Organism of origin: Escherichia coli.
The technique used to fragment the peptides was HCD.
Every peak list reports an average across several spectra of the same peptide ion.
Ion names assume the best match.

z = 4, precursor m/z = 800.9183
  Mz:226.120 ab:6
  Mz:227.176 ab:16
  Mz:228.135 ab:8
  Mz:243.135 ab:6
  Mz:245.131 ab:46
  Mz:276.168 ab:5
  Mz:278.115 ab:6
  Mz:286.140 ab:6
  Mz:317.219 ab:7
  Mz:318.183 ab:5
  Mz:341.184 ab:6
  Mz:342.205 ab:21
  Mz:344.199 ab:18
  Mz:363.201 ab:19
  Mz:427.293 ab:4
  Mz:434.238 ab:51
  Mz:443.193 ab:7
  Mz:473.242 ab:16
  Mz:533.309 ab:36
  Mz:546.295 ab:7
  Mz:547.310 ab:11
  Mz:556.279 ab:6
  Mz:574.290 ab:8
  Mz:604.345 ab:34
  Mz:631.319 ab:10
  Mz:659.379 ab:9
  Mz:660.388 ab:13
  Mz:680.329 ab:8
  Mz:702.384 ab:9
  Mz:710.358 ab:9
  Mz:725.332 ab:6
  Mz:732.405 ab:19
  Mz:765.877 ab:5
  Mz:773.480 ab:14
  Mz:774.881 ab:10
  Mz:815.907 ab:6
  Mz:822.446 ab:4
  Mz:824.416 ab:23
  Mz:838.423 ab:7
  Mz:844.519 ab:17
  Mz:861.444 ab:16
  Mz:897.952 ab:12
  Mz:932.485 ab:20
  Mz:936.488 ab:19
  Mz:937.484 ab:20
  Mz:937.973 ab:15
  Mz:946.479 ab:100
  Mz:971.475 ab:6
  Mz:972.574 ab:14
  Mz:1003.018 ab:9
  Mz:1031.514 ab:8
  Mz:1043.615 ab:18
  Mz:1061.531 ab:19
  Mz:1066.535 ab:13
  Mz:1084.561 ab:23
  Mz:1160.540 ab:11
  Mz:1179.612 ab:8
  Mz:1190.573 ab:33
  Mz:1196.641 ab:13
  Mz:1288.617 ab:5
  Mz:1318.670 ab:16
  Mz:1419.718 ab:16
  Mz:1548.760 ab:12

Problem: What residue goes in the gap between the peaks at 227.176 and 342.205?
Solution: For a gap of 115.029, the match is aspartate (D), with residue mass 115.027.

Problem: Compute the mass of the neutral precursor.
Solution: 3199.644 Da [(m/z − 1.00728) × 4].

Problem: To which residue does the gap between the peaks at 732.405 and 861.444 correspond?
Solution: Observed difference: 129.039. Matching residue: glutamate (E). Residue mass: 129.043.

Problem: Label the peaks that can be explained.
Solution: 227.18 [b2]; 245.13 [internal PF]; 276.17 [y2]; 278.12 [internal YN]; 286.14 [internal DIG]; 318.18 [internal IGF]; 342.21 [b3]; 344.20 [internal PFV]; 363.20 [y3]; 434.24 [y4]; 473.24 [internal PFVE]; 533.31 [y5]; 574.29 [internal PFVET]; 604.35 [y6]; 631.32 [y17^3+]; 659.38 [b6]; 702.38 [internal PFVETK]; 710.36 [y13^2+]; 732.41 [y7]; 765.88 [y14-18^2+]; 774.88 [y14^2+]; 815.91 [y15-17^2+]; 822.45 [b7]; 824.42 [y15^2+]; 861.44 [y8]; 897.95 [y16^2+]; 932.49 [y9]; 936.49 [b8]; 937.48 [y17-18^2+]; 937.97 [y17-17^2+]; 946.48 [y17^2+]; 1003.02 [y18^2+]; 1061.53 [y10]; 1066.54 [b9-17]; 1179.61 [b10-17]; 1190.57 [y11]; 1196.64 [b10]; 1318.67 [y12]; 1419.72 [y13]; 1548.76 [y14]

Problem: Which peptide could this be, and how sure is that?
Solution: LLDIGFYNFLIPFVETKEEAEQAVASTR
Conf.: very high, 99%

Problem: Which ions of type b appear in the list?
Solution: b2, b3, b6, b7, b8 and b10.

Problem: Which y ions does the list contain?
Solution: y2, y3, y4, y5, y6, y7, y8, y9, y10, y11, y12, y13, y14, y15, y16, y17 and y18.

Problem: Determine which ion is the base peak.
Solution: m/z 946.479 is assigned as y17^2+, that is, the last 17 residues (PFVETKEEAEQAVASTR), charge 2+.

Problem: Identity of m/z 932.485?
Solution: The ion at m/z 932.485 is y9, corresponding to the last 9 residues (AEQAVASTR), charge 1+.